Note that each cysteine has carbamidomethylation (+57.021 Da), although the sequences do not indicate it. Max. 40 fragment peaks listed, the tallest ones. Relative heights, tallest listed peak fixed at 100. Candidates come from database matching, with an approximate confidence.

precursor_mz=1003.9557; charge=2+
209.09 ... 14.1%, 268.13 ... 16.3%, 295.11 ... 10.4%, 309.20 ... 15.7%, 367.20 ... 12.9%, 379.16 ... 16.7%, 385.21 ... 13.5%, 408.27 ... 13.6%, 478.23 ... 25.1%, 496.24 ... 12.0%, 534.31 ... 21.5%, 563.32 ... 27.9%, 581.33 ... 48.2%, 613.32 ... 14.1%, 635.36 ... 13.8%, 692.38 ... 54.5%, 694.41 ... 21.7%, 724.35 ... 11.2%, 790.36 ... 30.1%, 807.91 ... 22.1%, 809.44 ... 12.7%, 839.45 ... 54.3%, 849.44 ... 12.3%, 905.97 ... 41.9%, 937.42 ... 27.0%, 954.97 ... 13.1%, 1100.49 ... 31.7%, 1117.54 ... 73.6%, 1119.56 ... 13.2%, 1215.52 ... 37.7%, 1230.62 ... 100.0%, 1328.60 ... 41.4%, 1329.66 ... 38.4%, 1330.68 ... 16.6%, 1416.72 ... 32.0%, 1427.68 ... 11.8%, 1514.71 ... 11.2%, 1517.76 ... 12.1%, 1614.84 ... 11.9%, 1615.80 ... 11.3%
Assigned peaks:
| m/z | ion |
|---|---|
| 309.20 | y2 +QR(+6) |
| 408.27 | y3 +V |
| 790.36 | y7 |
| 937.42 | y8 +F |
| 1100.49 | y9 +Y |
| 1215.52 | y10 +D |
| 1328.60 | y11 +L |
| 1427.68 | y12 +V |
| 1514.71 | y13 +S |
| 295.11 | b2 +LT(ph) |
| 534.31 | y5-98 |
| 635.36 | y6-98 |
| 692.38 | y7-98 |
| 839.45 | y8-98 |
| 1117.54 | y10-98 |
| 1230.62 | y11-98 |
| 1416.72 | y13-98 |
| 1517.76 | y14-98 |
| 1614.84 | y15-98 |
| 807.91 | y15-98(2+) |
| 581.33 | b6-98 |
| 694.41 | b7-98 |
| 809.44 | b8-98 |
| 954.97 | precursor-98(2+) |
| 385.21 | PTSV internal |
| 613.32 | PTSVLD internal |
Best hit: LT(ph)PTSVLDYFGTGS(ph)VQR(+6) (prob. 0.95)
Formula: C76[13C]6H131N21O33P2 | Theoretical neutral mass: 2005.8895 Da | Share of listed intensity explained: 74% | Backbone bonds with an ion: 10 of 16 | Protein match: Replication factor C subunit 1 (RFC1, P35251) | Protein positions: 160-176 | Neutral mass: 2005.897 Da | Stretches of unproven order: L1-T2, P3-T4, G11-S14, Q16-R17

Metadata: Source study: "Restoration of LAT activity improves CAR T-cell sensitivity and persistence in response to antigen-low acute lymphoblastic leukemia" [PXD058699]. The sample was prepared from Homo sapiens. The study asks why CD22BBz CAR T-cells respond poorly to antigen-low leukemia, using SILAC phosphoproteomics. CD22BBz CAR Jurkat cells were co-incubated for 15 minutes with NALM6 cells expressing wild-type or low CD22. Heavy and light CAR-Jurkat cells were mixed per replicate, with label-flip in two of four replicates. Sample details: strain: Jurkat (CD22BBz CAR clone) co-incubated with NALM6; material: cells; time: 15 min co-incubation; extract: phosphopeptides (TiO2 and Fe-NTA enrichment); fraction: high pH fraction 6. Proteins were digested with trypsin. These are HCD spectra acquired on Q Exactive HF-X.